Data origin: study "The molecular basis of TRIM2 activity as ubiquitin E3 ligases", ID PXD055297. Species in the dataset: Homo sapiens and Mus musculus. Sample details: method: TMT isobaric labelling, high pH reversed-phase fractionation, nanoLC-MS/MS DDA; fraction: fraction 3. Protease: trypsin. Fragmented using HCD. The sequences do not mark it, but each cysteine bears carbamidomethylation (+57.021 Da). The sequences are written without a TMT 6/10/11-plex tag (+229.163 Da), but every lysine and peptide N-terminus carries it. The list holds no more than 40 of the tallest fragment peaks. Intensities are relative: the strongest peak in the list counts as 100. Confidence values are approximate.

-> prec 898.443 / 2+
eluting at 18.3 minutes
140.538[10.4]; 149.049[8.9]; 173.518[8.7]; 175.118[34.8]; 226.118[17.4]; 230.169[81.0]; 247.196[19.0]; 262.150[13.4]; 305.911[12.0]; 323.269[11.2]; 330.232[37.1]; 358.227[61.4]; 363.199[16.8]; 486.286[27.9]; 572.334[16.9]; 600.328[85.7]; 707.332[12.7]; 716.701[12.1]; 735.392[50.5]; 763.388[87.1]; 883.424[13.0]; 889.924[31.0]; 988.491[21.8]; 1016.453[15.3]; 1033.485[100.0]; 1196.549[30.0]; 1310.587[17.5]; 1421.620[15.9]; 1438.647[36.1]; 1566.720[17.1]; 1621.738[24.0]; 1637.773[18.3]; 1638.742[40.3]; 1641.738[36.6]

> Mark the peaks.
- y_1, 175.118
- y_2, 262.150
- y_3, 363.199
- y_6, 707.332
- y_9, 1033.485
- y_10, 1196.549
- y_11, 1310.587
- y_12, 1438.647
- b_1, 358.227
- b_2, 486.286
- b_3, 600.328
- b_4, 763.388
- b_6, 988.491
- y_9-NH3, 1016.453
- y_12-NH3, 1421.620
- a_1, 330.232
- a_3, 572.334
- a_4, 735.392
- precursor-NH3++, 889.924
- internal-PQ, 226.118
- whole tag, 230.169

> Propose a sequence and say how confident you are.
* QQNYPQTSQETSR	99%

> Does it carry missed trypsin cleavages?
None were missed.

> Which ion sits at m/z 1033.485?
The signal at m/z 1033.485 is annotated y_9: the last 9 residues (PQTSQETSR), charge 1+.